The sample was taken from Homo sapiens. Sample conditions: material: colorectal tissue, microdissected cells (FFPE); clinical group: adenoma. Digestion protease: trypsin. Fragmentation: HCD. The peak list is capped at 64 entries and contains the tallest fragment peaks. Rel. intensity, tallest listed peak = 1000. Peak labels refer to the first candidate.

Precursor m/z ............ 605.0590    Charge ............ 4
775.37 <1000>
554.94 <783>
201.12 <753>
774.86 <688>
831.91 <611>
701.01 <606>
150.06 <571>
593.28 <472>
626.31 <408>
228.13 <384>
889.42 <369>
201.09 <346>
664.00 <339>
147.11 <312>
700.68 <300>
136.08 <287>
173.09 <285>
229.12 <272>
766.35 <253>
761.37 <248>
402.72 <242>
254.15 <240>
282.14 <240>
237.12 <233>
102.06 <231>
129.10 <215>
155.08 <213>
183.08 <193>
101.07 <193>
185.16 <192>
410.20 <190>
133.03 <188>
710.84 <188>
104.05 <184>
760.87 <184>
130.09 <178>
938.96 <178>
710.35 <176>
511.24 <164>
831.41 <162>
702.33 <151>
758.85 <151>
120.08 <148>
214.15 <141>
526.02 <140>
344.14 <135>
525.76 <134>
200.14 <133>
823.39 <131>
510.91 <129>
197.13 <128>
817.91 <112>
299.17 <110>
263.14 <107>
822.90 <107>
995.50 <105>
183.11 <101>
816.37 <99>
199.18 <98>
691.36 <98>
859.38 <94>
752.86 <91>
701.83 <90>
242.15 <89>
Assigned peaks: 147.11 y1 +K, 691.36 y5, 402.72 y6^2+ +L, 831.91 y13^2+, 554.94 y13^3+, 889.42 y14^2+ +N[Deamidated], 593.28 y14^3+, 938.96 y15^2+ +V, 626.31 y15^3+, 995.50 y16^2+ +L, 664.00 y16^3+, 201.09 b2 +EA, 129.10 y1-18, 130.09 y1-17, 822.90 y13-18^2+, 823.39 y13-17^2+, 183.08 b2-18, 282.14 b3-18, 410.20 b4-18, 102.06 a1, 173.09 a2, 299.17 int. AVQ, 344.14 int. VED, 101.07 Q immonium
Peptide matches:
  EAVQLVN[Deamidated]TREEVEDLC[Carbamidomethyl]RLDK	0.90
Modifications: deamidation on N7 and carbamidomethylation on C16; Precursor error: +6.8 ppm; Share of listed intensity explained: 40%; Protein: Delta-1-pyrroline-5-carboxylate synthase (ALDH18A1, P54886); Protein positions: 531-550; Organism: Homo sapiens; Precursor neutral mass: 2416.207 Da